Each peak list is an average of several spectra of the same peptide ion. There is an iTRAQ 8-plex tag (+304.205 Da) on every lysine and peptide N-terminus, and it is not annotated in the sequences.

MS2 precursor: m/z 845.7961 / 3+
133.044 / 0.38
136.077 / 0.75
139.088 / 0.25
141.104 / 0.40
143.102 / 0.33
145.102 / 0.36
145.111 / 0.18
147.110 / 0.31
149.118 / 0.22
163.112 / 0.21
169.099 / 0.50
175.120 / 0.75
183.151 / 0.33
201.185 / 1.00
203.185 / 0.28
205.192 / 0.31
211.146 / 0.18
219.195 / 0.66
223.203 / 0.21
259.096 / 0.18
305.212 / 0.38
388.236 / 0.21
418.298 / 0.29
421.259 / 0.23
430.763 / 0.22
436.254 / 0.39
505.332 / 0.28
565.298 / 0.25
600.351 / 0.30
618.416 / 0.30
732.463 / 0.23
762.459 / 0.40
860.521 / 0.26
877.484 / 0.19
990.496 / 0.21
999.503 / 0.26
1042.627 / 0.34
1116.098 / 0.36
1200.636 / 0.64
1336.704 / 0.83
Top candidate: METTKPSFQDVLEFVR [0.90]
Modified residues: only the fixed ones; Elemental formula: C100[13C]14H183N27[15N]2O33S; Calculated monoisotopic mass: 2534.3664 Da; Protein: Pole-localizer protein TmaR (tmaR, P0A8M6); Protein positions: 1-16
Fragment ions: 175.12 -> y1+; 305.21 -> cleaved tag; 421.26 -> y3+; 436.25 -> b1+; 565.30 -> b2+; 600.35 -> b5++; 732.46 -> internal TTKP; 762.46 -> y6+; 877.48 -> y7+; 1336.70 -> y11+

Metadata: The analysed material came from Escherichia coli. The spectra were recorded with HCD fragmentation.